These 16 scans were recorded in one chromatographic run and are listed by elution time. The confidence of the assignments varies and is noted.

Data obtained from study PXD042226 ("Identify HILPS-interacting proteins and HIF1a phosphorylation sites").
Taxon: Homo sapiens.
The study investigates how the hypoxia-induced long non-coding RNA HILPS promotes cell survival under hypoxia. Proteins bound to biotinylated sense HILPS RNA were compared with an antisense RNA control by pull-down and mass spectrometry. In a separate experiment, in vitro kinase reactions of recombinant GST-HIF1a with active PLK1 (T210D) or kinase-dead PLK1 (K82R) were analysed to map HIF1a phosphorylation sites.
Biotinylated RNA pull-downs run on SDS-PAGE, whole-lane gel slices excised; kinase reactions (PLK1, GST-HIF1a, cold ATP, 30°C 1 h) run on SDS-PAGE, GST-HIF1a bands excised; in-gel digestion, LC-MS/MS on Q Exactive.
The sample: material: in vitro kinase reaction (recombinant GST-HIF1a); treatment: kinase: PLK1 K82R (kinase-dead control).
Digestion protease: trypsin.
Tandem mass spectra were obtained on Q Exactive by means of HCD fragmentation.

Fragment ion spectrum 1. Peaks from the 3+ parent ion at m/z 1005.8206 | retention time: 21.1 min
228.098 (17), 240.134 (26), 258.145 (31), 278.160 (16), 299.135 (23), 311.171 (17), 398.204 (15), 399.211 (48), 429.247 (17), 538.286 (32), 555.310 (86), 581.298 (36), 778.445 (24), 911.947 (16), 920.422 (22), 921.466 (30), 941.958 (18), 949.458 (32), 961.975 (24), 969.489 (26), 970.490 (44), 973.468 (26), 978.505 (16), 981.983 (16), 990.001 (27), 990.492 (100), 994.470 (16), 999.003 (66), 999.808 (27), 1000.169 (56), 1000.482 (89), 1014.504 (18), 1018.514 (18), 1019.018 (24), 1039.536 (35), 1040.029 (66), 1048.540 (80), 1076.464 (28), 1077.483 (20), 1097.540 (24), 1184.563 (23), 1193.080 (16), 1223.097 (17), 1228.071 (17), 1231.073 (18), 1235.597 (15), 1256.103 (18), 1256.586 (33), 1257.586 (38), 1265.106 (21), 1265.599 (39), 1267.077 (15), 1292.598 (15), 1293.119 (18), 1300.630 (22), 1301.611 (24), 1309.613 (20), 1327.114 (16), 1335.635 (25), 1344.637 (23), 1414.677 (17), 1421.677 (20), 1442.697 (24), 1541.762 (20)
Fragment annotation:
ion	m/z
y4	555.310
y4 2+	278.160
y10 2+	581.298
y17 2+	999.003
y18 2+	1048.540
y20 2+	1193.080
y22 2+	1265.106
y23 2+	1300.630
b3	258.145
b24 2+	1231.073
y4-NH3	538.286
y8-NH3	990.492
y16-NH3 2+	941.958
y17-H2O 2+	990.001
y18-H2O 2+	1039.536
y18-NH3 2+	1040.029
y19-NH3 2+	1097.540
y20-NH3 2+	1184.563
y21-NH3 2+	1228.071
y22-H2O 2+	1256.103
y22-NH3 2+	1256.586
y24-NH3 2+	1335.635
y26-NH3 2+	1414.677
b3-H2O	240.134
b4-H2O	311.171
b5-H2O	398.204
b25-H2O 2+	1265.599
precursor-H2O 3+	999.808
Likeliest peptide: VASASAGSC(pam)DVPSPFNHRPGSHLDSHRR (40%); another sequence or form (60%)

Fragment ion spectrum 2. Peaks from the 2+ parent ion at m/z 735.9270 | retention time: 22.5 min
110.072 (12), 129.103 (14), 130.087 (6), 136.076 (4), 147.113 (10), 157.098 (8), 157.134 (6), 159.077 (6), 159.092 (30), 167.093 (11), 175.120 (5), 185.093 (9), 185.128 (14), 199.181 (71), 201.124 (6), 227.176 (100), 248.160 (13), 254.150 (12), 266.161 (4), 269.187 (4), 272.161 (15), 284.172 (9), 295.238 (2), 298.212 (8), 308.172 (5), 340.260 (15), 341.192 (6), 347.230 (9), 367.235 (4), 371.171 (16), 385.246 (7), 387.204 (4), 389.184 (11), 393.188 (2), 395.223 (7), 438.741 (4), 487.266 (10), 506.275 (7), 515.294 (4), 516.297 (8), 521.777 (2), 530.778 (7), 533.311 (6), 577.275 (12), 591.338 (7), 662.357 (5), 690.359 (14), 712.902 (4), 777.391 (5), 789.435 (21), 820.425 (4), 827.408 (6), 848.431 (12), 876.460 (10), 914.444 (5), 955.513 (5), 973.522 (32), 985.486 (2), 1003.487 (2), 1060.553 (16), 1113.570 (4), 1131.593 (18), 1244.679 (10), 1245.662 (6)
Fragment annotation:
ion	m/z
y1	147.113
y2	284.172
y4	591.338
y6	789.435
y6 2+	395.223
y7 2+	438.741
y8	973.522
y8 2+	487.266
y9	1060.553
y9 2+	530.778
y10	1131.593
y11	1244.679
b2	227.176
b3	340.260
y1-H2O	129.103
y1-NH3	130.087
y2-H2O	266.161
y8-H2O	955.513
y9-H2O 2+	521.777
a2	199.181
internal SP-CO	157.098
internal IA-CO	157.134
internal AS	159.077
internal SP	185.093
internal IA	185.128
internal IAS-H2O	254.150
internal IAS	272.161
internal LIA	298.212
internal H(cam)I	308.172
internal LIAS	385.246
internal PTH(cam)	393.188
internal PTH(cam)I	506.275
internal PSPTH(cam)	577.275
internal PSPTH(cam)I	690.359
immonium H	110.072
Likeliest peptide: ILIASPSPTH(cam)IHK (65%); ILIASPSPTHIH(cam)K (5%); another sequence or form (30%)

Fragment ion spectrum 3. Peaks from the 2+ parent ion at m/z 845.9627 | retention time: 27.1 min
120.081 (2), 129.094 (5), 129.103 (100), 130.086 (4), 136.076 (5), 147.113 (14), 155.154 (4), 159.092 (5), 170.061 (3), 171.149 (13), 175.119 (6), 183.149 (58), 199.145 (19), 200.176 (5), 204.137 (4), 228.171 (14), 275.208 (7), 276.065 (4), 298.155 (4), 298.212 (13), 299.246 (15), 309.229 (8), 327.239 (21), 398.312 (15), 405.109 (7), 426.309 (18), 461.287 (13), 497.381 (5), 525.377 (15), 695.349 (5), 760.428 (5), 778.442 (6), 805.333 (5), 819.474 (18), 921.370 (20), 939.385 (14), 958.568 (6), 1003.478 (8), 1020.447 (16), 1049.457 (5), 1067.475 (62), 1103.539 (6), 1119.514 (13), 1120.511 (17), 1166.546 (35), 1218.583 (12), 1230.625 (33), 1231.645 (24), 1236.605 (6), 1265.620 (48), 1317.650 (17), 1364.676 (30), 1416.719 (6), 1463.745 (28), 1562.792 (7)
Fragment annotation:
ion	m/z
y1	147.113
y2	275.208
y3	461.287
y8	1067.475
y9	1166.546
y10	1265.620
y11	1364.676
y12	1463.745
b2	228.171
b3	327.239
b4	426.309
b5	525.377
b11	1230.625
b12	1416.719
y1-H2O	129.103
y1-NH3	130.086
y8-H2O	1049.457
b3-H2O	309.229
a2	200.176
a3	299.246
a4	398.312
a5	497.381
internal VV-CO	171.149
internal VV	199.145
internal VVV	298.212
immonium W	159.092
Likeliest peptide: KVVVVVPNEEDWKK + a sodium ion in place of a proton (+21.982 Da) (site open) (90%)

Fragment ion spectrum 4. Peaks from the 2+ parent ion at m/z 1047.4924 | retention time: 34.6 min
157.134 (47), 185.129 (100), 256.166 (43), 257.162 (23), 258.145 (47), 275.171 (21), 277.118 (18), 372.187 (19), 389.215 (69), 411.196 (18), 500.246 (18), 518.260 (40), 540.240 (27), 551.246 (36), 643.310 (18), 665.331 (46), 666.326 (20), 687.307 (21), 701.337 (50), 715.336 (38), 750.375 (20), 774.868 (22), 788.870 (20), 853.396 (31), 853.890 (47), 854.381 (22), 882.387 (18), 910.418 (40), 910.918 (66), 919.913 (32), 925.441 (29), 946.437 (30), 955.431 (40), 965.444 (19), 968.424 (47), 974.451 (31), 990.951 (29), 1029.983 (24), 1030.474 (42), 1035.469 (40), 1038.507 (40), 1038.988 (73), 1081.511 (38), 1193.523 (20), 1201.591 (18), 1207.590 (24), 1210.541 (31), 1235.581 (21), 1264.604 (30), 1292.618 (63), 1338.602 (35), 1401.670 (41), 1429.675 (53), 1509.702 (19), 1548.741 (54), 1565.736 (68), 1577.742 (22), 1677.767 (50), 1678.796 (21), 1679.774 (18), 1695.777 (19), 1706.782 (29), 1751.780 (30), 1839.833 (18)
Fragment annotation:
ion	m/z
y2	275.171
y3	389.215
y4	518.260
y5	665.331
y8	946.437
y10	1210.541
y11	1338.602
y14	1565.736
y16	1751.780
y17 2+	919.913
y18 2+	955.431
y19 2+	990.951
b2	185.129
b3	256.166
b8	643.310
b11	1035.469
b13	1235.581
b14	1292.618
b15	1429.675
b15 2+	715.336
b16 2+	788.870
b17 2+	853.396
b18 2+	910.418
b19 2+	974.451
y2-H2O	257.162
y2-NH3	258.145
y3-NH3	372.187
y4-H2O	500.246
y10-NH3	1193.523
y14-NH3 2+	774.868
y15-NH3	1677.767
y17-H2O 2+	910.918
b19-H2O 2+	965.444
a2	157.134
a13	1207.590
a15	1401.670
precursor-H2O 2+	1038.507
precursor-NH3 2+	1038.988
internal FE	277.118
b17 2+ 13C	853.890
Likeliest peptide: LAASGEGGLQELSGHFENQK and a sodium ion in place of a proton (+21.982 Da), position not fixed by the fragments (90%)

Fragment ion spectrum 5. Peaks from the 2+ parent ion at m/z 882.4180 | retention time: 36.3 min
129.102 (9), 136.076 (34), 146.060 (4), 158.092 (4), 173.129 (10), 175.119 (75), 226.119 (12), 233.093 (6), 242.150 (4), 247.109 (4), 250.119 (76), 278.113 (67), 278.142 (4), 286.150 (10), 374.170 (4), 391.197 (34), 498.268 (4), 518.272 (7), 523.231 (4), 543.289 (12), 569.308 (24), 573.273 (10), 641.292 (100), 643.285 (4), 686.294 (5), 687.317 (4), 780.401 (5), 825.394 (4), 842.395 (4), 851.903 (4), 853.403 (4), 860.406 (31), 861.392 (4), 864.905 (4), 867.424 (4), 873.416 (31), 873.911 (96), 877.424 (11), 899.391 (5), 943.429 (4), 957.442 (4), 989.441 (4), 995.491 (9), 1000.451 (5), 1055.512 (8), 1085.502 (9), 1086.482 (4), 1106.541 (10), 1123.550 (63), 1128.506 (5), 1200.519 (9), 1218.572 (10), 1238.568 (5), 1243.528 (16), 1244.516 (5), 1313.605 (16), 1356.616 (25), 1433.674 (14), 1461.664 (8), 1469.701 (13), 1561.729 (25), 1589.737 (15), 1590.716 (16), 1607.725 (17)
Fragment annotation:
ion	m/z
y1	175.119
y5	518.272
y7	780.401
y9	995.491
y10	1123.550
y14 2+	825.394
b2	278.113
b3	391.197
b5	641.292
b13	1461.664
y1-NH3	158.092
y2-NH3	286.150
y8-NH3	877.424
y11-NH3	1243.528
y12-NH3	1356.616
y13-NH3	1469.701
b3-NH3	374.170
a2	250.119
a13	1433.674
precursor-H2O 2+	873.416
precursor-NH3 2+	873.911
immonium Y	136.076
Likeliest peptide: NYILDQTNVYGSAQR, carrying a sodium ion in place of a proton (+21.982 Da) at an undetermined site (90%)

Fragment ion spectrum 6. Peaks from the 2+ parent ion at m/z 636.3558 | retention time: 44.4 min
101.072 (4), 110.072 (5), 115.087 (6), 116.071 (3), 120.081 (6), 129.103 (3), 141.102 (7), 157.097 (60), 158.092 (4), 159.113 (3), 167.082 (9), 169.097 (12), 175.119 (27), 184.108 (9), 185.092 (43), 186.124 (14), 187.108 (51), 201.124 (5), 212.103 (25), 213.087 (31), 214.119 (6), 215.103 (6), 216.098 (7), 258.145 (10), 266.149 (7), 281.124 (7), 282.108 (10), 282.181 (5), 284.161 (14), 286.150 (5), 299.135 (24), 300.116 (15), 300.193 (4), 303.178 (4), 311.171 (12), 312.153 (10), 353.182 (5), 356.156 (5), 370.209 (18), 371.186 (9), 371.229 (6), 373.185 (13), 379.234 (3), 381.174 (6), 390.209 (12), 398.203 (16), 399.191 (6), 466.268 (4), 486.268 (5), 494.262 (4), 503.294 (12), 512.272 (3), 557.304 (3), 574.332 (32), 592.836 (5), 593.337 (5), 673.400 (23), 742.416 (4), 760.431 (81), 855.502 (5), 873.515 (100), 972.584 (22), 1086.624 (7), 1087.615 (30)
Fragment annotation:
ion	m/z
y1	175.119
y2	303.178
y3	390.209
y4	503.294
y5	574.332
y6	673.400
y7	760.431
y8	873.515
y9	972.584
y10	1087.615
y11 2+	592.836
b2	185.092
b3	300.116
b4	399.191
b5	512.272
y1-NH3	158.092
y2-NH3	286.150
y3-NH3	373.185
y4-NH3	486.268
y5-NH3	557.304
y7-H2O	742.416
y8-H2O	855.502
b2-H2O	167.082
b3-H2O	282.108
b4-H2O	381.174
b5-H2O	494.262
a2	157.097
internal SV-CO	159.113
internal SV-H2O	169.097
internal SV	187.108
internal LS	201.124
internal PN(deam)	213.087
internal N(deam)V	215.103
internal SQ	216.098
internal SVA	258.145
internal VLS-H2O	282.181
internal VLS	300.193
internal PN(deam)V	312.153
internal LSVA	371.229
immonium Q	101.072
y11 2+ 13C	593.337
Likeliest peptide: SPN(deam)VLSVALSQR (95%)
Modifications: deamidation on N3
Matched intensity: 77%

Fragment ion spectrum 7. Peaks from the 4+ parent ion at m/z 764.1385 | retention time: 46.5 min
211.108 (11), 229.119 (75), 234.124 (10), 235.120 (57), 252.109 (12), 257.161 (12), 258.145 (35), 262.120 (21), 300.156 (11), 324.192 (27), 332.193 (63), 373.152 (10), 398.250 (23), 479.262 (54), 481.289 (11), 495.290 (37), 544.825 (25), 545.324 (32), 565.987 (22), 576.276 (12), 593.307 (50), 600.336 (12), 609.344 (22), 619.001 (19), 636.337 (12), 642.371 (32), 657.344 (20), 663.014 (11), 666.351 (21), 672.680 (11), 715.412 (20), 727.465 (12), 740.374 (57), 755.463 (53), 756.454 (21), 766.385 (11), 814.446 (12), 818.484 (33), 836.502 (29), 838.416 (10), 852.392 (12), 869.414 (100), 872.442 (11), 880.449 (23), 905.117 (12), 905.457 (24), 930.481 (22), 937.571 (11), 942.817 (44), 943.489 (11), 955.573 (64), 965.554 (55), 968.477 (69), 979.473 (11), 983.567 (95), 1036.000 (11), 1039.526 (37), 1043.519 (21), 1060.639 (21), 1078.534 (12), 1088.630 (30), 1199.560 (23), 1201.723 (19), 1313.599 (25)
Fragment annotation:
ion	m/z
y3	332.193
y4	479.262
y5	593.307
y6	740.374
y7	869.414
y8	968.477
y9	1039.526
y10	1199.560
y11	1313.599
y17 2+	1036.000
b2	229.119
b8	836.502
b9	983.567
b11 2+	609.344
b13 2+	715.412
b16 3+	619.001
b18 2+	1043.519
y2-H2O	257.161
y2-NH3	258.145
y5-NH3	576.276
y7-NH3	852.392
b2-H2O	211.108
b3-H2O	324.192
b8-H2O	818.484
b9-H2O	965.554
b11-H2O 2+	600.336
a9	955.573
internal FN-CO	234.124
internal PH	235.120
internal HN	252.109
internal FN	262.120
internal AVE	300.156
internal LAGR	398.250
Likeliest peptide: EVLAGRPLFPHVLC(pam)HNC(cam)AVEFNFGQK (70%); another sequence or form (30%)

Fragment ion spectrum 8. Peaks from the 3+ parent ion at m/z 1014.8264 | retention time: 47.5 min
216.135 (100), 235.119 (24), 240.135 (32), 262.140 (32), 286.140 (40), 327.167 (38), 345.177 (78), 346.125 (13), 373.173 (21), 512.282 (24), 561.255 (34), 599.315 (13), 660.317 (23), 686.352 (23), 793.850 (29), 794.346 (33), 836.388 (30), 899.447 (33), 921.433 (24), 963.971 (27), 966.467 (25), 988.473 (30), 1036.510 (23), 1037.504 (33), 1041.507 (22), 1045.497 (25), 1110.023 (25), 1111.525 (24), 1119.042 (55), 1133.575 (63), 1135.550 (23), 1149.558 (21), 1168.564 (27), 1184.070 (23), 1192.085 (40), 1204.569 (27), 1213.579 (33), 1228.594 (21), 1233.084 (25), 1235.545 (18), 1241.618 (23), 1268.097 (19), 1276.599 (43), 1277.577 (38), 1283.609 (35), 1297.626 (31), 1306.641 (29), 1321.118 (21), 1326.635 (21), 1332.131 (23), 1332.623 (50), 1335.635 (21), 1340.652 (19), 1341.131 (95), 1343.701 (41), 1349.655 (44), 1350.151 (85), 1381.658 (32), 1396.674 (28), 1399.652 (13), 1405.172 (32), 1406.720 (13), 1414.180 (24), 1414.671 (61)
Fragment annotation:
ion	m/z
y2	262.140
y4	512.282
y5	599.315
y6	686.352
y8	899.447
y9	1036.510
y10	1133.575
y12	1343.701
y20 2+	1192.085
y21 2+	1241.618
y23 2+	1349.655
y24 2+	1414.180
b2	216.135
b3	345.177
b5	561.255
b6	660.317
b13 2+	793.850
y19-NH3 2+	1110.023
y21-NH3 2+	1233.084
y22-NH3 2+	1297.626
y23-H2O 2+	1340.652
y23-NH3 2+	1341.131
y24-H2O 2+	1405.172
b3-H2O	327.167
b21-H2O 2+	1213.579
internal PH	235.119
internal ESE	346.125
b13 2+ 13C	794.346
y23 2+ 13C	1350.151
y24 2+ 13C	1414.671
Likeliest peptide: SKESEVFYELAHQLPLPHNVSSHLDK + a calcium ion in place of two protons (+37.947 Da) (site open) (90%)

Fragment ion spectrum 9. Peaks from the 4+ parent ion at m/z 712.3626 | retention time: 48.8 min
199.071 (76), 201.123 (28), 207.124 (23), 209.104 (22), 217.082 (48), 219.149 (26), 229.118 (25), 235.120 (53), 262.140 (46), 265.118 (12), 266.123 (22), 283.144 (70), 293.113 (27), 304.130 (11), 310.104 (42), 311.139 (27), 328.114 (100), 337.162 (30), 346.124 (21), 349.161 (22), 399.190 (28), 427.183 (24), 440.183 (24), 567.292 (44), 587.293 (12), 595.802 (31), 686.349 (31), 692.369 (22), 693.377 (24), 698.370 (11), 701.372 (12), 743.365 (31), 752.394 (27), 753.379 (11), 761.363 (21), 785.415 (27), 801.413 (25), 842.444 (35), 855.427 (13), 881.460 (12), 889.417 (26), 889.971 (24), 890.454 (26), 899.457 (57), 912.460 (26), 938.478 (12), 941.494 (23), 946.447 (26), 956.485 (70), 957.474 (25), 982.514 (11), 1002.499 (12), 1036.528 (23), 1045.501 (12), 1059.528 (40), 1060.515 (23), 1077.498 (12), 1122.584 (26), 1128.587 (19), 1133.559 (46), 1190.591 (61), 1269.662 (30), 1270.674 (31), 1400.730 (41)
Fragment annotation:
ion	m/z
y2	262.140
y6	686.349
y7	785.415
y8	899.457
y10	1190.591
y10 2+	595.802
y12	1400.730
y15 2+	889.971
y19 3+	752.394
y20 3+	801.413
b2	217.082
b3	346.124
y10-NH3 2+	587.293
b2-H2O	199.071
b3-H2O	328.114
b4-H2O	427.183
internal AHQ	337.162
internal FYE	440.183
Likeliest peptide: ESEVFYELAHQLPLPH(cam)NVSSHLDK (25%); another sequence or form (75%)

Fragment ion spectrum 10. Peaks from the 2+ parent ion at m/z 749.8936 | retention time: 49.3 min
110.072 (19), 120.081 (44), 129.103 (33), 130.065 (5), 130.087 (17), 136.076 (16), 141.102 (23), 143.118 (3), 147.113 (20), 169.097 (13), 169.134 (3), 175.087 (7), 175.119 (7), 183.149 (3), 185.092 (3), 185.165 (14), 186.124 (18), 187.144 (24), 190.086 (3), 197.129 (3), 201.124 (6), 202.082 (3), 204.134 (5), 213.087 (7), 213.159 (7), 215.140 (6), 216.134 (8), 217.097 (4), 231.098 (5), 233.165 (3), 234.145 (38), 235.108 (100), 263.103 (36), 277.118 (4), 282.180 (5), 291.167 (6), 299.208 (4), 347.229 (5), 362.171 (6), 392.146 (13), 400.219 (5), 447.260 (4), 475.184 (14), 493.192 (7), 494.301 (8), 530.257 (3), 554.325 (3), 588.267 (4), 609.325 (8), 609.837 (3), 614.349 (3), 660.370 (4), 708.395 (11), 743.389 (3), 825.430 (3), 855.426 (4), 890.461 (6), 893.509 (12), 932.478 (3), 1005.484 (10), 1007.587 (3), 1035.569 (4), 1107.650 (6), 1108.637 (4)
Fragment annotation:
ion	m/z
y1	147.113
y2	234.145
y3	347.229
y4	494.301
y5	609.325
y6	708.395
y7	893.509
y7 2+	447.260
y9	1107.650
y9 2+	554.325
b2	263.103
b3	392.146
b4	493.192
b7	890.461
b8	1005.484
y1-H2O	129.103
y1-NH3	130.087
y2-H2O	216.134
y10-H2O 2+	609.837
b4-H2O	475.184
b5-H2O	588.267
a2	235.108
internal TL-CO	187.144
internal TL-H2O	197.129
internal LS	201.124
internal ET-H2O	213.087
internal TL	215.140
internal ET	231.098
internal FE	277.118
internal LK(cam)	299.208
internal VDF	362.171
internal K(cam)VD	400.219
immonium F	120.081
Likeliest peptide: DFETLK(cam)VDFLSK (75%); another sequence or form (25%)

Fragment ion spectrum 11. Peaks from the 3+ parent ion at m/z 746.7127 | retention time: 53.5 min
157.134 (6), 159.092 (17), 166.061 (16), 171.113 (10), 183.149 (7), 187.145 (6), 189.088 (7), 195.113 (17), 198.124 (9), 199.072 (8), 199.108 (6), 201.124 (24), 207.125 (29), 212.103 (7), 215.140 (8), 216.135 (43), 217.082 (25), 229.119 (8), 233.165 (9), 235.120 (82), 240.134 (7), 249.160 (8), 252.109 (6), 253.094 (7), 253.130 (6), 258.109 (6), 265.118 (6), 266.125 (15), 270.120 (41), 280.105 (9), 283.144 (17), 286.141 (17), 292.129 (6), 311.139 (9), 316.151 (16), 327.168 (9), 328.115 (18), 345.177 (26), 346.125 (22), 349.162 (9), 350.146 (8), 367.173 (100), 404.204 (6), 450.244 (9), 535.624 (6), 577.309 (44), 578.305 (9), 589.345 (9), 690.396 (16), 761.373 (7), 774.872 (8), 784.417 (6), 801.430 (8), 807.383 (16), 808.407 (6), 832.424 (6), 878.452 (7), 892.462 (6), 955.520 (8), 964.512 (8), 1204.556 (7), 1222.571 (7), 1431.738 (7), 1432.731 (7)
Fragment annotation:
ion	m/z
y2	270.120
y3	367.173
y5	577.309
y6	690.396
y8	955.520
y12	1431.738
b2	216.135
b3	345.177
b7	807.383
b7 2+	404.204
b13 2+	774.872
y2-H2O	252.109
y2-NH3	253.094
y3-H2O	349.162
y3-NH3	350.146
y7-NH3	801.430
b2-H2O	198.124
b2-NH3	199.108
b3-H2O	327.168
internal SEV	316.151
internal ESE-H2O	328.115
internal ESE	346.125
internal LAHQ	450.244
y12 13C	1432.731
Likeliest peptide: SKESEVFYELAHQLPLPHN (90%)
Modifications: none
Matched intensity: 49%

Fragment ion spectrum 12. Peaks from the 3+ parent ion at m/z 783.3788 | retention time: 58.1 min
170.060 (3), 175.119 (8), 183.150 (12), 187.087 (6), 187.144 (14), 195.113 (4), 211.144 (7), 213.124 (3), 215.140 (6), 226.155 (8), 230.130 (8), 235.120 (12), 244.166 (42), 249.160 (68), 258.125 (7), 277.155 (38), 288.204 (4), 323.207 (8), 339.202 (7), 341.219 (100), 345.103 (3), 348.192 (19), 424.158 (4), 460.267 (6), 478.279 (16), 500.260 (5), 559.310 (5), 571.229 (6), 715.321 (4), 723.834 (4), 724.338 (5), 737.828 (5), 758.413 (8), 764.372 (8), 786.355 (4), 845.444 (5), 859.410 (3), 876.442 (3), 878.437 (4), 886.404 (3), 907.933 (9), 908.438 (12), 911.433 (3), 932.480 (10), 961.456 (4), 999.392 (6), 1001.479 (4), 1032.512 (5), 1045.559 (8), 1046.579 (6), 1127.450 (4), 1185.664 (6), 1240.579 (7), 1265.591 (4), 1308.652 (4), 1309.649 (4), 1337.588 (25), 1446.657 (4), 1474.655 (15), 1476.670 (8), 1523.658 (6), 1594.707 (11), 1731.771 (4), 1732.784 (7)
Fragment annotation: nothing assigned
Likeliest peptide: no reliable match

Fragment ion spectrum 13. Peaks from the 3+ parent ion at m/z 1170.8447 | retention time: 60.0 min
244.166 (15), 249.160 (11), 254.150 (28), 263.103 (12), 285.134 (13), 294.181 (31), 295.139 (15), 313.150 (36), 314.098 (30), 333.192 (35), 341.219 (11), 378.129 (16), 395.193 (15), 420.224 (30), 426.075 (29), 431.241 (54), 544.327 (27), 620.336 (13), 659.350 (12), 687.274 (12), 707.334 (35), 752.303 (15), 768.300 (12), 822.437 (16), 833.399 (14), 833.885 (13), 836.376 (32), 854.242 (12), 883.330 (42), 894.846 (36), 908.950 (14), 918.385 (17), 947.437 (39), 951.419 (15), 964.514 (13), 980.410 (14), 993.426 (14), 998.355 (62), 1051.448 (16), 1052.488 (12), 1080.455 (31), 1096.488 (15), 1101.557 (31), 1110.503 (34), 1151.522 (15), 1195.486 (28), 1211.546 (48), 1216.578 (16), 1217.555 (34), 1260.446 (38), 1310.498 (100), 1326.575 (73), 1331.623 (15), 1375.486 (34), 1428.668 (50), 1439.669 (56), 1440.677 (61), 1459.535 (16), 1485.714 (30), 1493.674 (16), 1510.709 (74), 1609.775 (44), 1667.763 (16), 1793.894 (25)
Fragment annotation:
ion	m/z
y2	294.181
y3	431.241
y4	544.327
y5	659.350
y6	833.399
y7	947.437
y8	1110.503
y9	1211.546
y10	1326.575
y11	1439.669
y12	1510.709
y13	1609.775
b3	313.150
b7	707.334
b8	836.376
b9	951.419
b10	1080.455
b11	1195.486
b12	1310.498
y12-NH3	1493.674
b3-H2O	295.139
internal DF	263.103
internal HF	285.134
internal DDF	378.129
internal PPAE	395.193
internal PQPP	420.224
y11 13C	1440.677
Likeliest peptide: SPQPPAEEDEDDFDDTLVAIDTYNC(pam)DLHFK (85%); another sequence or form (15%)
Modifications: propionamide on C25
Matched intensity: 54%

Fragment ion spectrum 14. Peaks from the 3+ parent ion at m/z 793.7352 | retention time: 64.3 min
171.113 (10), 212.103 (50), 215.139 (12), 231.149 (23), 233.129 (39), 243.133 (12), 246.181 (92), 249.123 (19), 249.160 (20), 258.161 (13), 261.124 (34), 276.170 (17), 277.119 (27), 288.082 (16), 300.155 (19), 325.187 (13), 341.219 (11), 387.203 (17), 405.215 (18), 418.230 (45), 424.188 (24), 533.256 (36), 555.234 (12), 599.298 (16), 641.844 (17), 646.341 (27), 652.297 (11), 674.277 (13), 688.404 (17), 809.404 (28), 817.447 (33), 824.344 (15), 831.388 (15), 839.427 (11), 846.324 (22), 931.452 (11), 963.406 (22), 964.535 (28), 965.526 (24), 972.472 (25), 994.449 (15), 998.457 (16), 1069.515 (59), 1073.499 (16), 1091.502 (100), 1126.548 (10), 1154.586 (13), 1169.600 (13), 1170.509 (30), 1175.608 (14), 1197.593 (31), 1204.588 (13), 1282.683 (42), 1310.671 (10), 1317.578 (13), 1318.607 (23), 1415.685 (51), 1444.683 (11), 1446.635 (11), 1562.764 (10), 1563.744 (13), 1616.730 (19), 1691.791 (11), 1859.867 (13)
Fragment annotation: nothing assigned
Likeliest peptide: unknown

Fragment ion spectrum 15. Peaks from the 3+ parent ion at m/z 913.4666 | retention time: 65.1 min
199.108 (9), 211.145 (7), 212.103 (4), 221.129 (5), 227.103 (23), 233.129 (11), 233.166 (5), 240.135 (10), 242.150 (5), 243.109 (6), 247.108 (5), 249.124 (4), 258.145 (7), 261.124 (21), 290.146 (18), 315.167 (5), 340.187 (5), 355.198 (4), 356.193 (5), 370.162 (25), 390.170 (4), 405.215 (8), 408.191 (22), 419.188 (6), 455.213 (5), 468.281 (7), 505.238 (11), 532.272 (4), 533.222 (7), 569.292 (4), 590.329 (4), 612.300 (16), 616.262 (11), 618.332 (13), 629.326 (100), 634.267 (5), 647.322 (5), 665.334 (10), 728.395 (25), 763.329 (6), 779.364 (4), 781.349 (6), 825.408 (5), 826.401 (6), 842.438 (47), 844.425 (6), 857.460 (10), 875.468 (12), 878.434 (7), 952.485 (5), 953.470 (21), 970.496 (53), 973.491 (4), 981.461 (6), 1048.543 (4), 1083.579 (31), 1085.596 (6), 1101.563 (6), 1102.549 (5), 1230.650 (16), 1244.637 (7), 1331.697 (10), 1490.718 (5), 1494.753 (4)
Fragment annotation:
ion	m/z
y2	290.146
y3	419.188
y4	532.272
y5	629.326
y5 2+	315.167
y6	728.395
y7	842.438
y8	970.496
y9	1083.579
y10	1230.650
y11	1331.697
y12	1494.753
b2	258.145
b3	355.198
b5	665.334
b7	875.468
b9	1101.563
y5-NH3	612.300
y7-NH3	825.408
y8-H2O	952.485
y8-NH3	953.470
y18-NH3 2+	1102.549
b2-H2O	240.135
b5-H2O	647.322
b7-H2O	857.460
b12-H2O	1490.718
internal PE-CO	199.108
internal PI	211.145
internal TF-CO	221.129
internal PE	227.103
internal PY-CO	233.129
internal IQ	242.150
internal QN	243.109
internal TF	249.124
internal PY	261.124
internal IPE	340.187
internal IQN	356.193
internal PEE(me)	370.162
internal PYF	408.191
internal PLED	455.213
internal PEE(me)Y	533.222
internal PYFPI	618.332
Likeliest peptide: EKPYFPIPEE(me)YTFIQNVPLEDR (80%); EKPYFPIPE(me)EYTFIQNVPLEDR (5%)

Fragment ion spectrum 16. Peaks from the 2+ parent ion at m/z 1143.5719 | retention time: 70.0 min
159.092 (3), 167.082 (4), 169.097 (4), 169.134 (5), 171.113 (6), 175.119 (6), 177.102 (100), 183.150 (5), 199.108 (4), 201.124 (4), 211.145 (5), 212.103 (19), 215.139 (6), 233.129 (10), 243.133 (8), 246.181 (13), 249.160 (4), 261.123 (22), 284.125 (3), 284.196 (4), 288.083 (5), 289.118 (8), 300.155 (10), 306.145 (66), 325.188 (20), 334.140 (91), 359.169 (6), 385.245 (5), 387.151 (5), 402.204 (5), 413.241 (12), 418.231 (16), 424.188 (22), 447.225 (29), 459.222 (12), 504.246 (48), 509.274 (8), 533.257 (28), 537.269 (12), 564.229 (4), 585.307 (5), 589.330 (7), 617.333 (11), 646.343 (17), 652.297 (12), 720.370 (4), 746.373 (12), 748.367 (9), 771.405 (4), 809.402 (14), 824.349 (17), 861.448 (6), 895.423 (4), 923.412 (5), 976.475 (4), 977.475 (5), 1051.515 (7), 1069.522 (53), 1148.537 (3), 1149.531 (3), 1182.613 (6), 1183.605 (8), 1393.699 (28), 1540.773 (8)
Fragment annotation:
ion	m/z
y2	246.181
y4	418.231
y5	533.257
y6	646.343
y7	809.402
y9	1069.522
y10	1182.613
y12	1393.699
y13	1540.773
b2	334.140
b3	447.225
b4	504.246
b5	617.333
b6	746.373
y9-H2O	1051.515
a1	177.102
a2	306.145
internal LG	171.113
internal LP-CO	183.150
internal LP	211.145
internal PN	212.103
internal EL-CO	215.139
internal PY-CO	233.129
internal EL	243.133
internal PY	261.123
internal LGL	284.196
internal DGD	288.083
internal ELG	300.155
internal PNL	325.188
internal FPN	359.169
internal DGDV	387.151
internal ELGL	413.241
internal PYY	424.188
internal LPYY	537.269
internal PNLPY	585.307
internal PYYID	652.297
internal PNLPYY	748.367
Likeliest peptide: (cam)-FELGLEFPNLPYYIDGDVK (75%); another sequence or form (25%)